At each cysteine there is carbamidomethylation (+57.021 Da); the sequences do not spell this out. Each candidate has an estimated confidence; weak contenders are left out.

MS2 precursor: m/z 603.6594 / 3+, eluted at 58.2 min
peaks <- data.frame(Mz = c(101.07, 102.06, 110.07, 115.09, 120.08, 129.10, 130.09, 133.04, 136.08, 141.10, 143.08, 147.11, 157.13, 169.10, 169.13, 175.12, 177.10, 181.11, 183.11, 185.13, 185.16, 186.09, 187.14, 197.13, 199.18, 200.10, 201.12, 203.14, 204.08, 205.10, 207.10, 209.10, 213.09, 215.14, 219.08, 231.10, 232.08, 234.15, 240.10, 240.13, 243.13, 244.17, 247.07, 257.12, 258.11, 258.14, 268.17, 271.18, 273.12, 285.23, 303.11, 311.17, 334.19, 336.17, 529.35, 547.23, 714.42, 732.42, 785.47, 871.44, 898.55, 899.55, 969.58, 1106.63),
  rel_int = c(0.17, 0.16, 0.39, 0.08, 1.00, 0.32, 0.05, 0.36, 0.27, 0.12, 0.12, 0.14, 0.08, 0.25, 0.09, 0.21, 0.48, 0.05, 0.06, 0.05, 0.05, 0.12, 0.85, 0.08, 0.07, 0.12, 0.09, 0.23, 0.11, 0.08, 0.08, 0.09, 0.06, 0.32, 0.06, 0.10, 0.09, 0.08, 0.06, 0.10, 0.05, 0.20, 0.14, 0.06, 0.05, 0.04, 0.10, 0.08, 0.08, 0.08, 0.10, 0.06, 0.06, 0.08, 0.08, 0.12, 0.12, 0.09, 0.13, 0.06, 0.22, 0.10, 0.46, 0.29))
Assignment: GFCAAPVHALANAAALVR, probability 90%
Modifications: only the fixed ones; Monoisotopic mass: 1807.9516 Da; Intensity explained: 42%; Bonds covered: 8 of 17; Neutral mass: 1807.956 Da
Interpreted peaks: imm F (120.08); a2 (177.10); y10 (969.58); imm H (110.07); imm C(cam) (133.04); y11 (1106.63); y9 (898.55); y1 (175.12); y8 (785.47); y7 (714.42); AAP internal (240.13); CAA internal (303.11); APV internal (268.17); y5 (529.35); b2 (205.10); PVH internal (334.19); ANA internal (257.12)

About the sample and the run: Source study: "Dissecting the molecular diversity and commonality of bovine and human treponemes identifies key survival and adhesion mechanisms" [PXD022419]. The sample: material: cell pellet. Protease used: trypsin. Instrument: Q Exactive.